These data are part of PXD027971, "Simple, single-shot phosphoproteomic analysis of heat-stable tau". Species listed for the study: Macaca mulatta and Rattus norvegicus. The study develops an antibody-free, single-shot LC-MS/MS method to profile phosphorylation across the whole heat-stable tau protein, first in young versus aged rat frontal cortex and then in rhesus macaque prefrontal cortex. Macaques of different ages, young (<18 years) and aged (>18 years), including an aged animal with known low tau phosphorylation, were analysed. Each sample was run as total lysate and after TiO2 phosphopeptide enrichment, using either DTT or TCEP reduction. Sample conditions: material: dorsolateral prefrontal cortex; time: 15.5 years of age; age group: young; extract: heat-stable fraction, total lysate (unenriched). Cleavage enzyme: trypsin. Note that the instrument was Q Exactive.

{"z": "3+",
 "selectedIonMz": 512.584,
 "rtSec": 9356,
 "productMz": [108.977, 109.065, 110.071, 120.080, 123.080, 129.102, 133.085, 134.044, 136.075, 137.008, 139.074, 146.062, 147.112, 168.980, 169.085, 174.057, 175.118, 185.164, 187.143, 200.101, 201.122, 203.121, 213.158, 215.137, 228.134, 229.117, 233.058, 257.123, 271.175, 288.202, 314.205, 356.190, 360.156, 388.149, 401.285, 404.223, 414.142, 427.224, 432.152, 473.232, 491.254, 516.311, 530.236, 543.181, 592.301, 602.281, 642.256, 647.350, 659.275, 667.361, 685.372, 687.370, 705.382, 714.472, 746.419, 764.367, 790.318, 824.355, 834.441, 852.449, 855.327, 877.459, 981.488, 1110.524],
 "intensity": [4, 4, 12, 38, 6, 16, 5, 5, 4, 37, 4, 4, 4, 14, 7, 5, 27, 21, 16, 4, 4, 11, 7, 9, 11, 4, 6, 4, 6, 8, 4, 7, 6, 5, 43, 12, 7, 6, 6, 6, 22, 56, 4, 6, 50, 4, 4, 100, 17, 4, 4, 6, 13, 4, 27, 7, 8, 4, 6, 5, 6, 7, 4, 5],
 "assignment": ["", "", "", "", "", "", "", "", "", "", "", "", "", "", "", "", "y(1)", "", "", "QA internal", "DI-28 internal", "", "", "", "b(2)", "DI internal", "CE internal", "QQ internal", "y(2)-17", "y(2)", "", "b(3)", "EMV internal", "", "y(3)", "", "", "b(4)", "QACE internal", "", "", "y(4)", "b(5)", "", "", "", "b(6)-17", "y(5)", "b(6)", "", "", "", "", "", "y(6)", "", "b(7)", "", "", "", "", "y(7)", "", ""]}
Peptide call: VQQACEMVMDILR
Conf.: 99%
Also possible: none found
Mods: none
Formula: C63H110N18O20S3
Calculated monoisotopic mass: 1534.7306 Da
Intensity explained: 47%
Bond coverage: 11 of 12
Measured neutral mass: 1534.730 Da
Stretches of unproven order: V1-Q2